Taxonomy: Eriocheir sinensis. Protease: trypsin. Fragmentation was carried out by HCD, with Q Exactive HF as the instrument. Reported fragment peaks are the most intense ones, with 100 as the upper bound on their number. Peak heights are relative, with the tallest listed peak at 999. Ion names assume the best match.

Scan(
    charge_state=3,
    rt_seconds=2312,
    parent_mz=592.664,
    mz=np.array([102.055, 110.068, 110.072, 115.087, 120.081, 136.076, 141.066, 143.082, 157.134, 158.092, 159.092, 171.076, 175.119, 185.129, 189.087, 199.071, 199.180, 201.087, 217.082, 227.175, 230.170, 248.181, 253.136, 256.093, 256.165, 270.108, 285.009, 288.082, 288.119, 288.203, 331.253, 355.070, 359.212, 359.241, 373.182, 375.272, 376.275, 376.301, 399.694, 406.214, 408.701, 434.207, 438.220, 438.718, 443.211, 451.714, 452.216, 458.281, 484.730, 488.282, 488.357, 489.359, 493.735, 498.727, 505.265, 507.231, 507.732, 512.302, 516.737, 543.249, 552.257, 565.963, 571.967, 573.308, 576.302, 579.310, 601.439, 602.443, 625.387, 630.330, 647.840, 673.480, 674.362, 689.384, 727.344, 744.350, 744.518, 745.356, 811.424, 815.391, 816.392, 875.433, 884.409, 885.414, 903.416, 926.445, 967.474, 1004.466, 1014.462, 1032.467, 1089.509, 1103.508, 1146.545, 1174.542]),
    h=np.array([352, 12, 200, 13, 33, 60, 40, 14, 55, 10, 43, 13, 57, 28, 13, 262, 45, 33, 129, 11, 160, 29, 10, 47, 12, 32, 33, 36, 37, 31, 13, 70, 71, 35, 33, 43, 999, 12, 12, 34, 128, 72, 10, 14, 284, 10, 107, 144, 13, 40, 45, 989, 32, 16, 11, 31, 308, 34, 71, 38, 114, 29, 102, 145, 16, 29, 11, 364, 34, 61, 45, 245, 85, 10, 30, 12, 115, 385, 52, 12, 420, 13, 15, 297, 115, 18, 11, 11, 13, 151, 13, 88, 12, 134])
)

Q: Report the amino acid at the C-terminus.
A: Lysine, written K.

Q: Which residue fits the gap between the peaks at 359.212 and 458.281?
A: The residue mass of valine (V) is 99.068, which matches the gap of 99.069.

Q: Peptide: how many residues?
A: It contains 13 residues.

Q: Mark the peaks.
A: 376.275 y1 | 489.359 y2 | 816.392 b6 | 745.356 b5 | 602.443 y3 | 102.055 immonium E | 885.414 b7-18 | 199.071 SE-18 internal | 673.480 y4 | 230.170 cleaved tag | 1032.467 b8 | 573.308 b3 | 458.281 b2 | 1174.542 b10 | 217.082 SE internal | 744.518 y5 | 1103.508 b9 | 359.212 b1 | 630.330 b4 | 157.134 AL-28 internal | 199.180 LL-28 internal | 288.119 ASE internal | 288.082 N[Deamidated]GD internal | 201.087 EA internal | 270.108 ASE-18 internal | 727.344 b5-18 | 185.129 AL internal | 143.082 AA internal | 189.087 SE-28 internal | 1014.462 b8-18 | 115.087 AA-28 internal | 256.165 AAL internal | 1146.545 a10 | 227.175 LL internal | 1004.466 a8

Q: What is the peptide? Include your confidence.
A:
* [TMT6plex]-EVN[Deamidated]GDASEAALLK[TMT6plex]: 0.99

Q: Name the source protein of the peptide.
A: Sodium/potassium-transporting ATPase subunit alpha (R4VGQ9), residues 460 to 472 (not unique: other genes encoding it, 1).

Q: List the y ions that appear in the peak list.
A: y1, y2, y3, y4 and y5.

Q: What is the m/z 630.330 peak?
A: The ion b4 gives the peak at m/z 630.330; it corresponds to the first 4 residues (EVNG), charge 1+.

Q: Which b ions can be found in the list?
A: b1, b2, b3, b4, b5, b6, b8, b9 and b10.